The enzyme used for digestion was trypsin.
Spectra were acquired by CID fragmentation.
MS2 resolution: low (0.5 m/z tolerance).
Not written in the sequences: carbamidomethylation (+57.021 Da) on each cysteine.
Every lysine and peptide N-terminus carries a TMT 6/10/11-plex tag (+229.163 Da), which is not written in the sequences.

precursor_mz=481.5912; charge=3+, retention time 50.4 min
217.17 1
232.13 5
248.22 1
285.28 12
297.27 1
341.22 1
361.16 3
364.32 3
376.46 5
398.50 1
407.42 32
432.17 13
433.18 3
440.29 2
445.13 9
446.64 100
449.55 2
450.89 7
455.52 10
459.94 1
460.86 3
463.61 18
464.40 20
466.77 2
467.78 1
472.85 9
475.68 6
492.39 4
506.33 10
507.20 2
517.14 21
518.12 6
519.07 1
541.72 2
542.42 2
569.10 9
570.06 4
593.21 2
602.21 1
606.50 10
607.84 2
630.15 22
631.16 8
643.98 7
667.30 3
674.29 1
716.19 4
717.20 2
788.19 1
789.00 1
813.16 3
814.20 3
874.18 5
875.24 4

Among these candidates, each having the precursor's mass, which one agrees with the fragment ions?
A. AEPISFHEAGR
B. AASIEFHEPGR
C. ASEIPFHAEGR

Final answer: C, ASEIPFHAEGR.

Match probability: 99%
Ions assigned:
ion	m/z
y2	232.13
y3	361.16
y4	432.17
y5	569.10
y5^2	285.28
y6	716.19
y7	813.16
y7^2	407.42
y8^2	463.61
b3	517.14
b4	630.15
b5^2	364.32
b6	874.18
b7^2	506.33
b8^2	541.72
b9^2	606.50
p-H2O^3	475.68
y4 M+1	433.18
b3 M+1	518.12
y5 M+1	570.06
b4 M+1	631.16
y6 M+1	717.20